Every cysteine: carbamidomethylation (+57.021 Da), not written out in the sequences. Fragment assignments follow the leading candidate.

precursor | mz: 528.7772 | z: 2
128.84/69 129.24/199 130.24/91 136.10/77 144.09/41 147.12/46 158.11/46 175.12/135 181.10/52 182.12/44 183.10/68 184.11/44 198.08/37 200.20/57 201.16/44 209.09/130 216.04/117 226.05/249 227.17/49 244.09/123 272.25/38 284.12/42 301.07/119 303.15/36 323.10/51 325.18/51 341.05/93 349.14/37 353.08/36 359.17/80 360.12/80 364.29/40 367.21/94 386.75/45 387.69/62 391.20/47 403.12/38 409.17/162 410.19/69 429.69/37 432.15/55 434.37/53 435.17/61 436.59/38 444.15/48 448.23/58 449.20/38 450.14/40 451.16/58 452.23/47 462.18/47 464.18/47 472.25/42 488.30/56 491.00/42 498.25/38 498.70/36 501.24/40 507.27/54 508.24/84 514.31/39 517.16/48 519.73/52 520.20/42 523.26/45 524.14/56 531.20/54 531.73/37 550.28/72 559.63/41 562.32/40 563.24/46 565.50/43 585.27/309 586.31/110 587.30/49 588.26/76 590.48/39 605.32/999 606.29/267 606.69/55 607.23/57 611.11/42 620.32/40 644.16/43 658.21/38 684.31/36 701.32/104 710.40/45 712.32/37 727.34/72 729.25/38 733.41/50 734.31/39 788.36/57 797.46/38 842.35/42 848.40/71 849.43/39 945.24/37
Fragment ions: y1 = 175.12 | y3 = 409.17 | y4 = 508.24 | y5 = 605.32 | y6 = 733.41 | y6^2+ = 367.21 | y7 = 848.40 | b2 = 209.09 | y3-H2O = 391.20 | y5-NH3 = 588.26 | b4-NH3 = 435.17 | b5-H2O = 531.20 | a2 = 181.10 | y5 iso1 = 606.29 | y7 iso1 = 849.43
Top hit: [-17.0265]-QPDKPVSFR (high)
Molecular formula: C48H73N13O14 | Precursor mass error: -0.1 ppm | Intensity explained: 31% | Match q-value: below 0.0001 | From protein: Beta-ketoacyl synthase (Tery_3819, Q10Y11)

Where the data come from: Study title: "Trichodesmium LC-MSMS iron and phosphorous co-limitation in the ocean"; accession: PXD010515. The analysed material came from Trichodesmium erythraeum IMS101. Sample details: strain: IMS101. The peptides result from digestion with trypsin. Source instrument: Orbitrap Fusion. Fragments were measured at unit resolution, so match them within 0.5 m/z.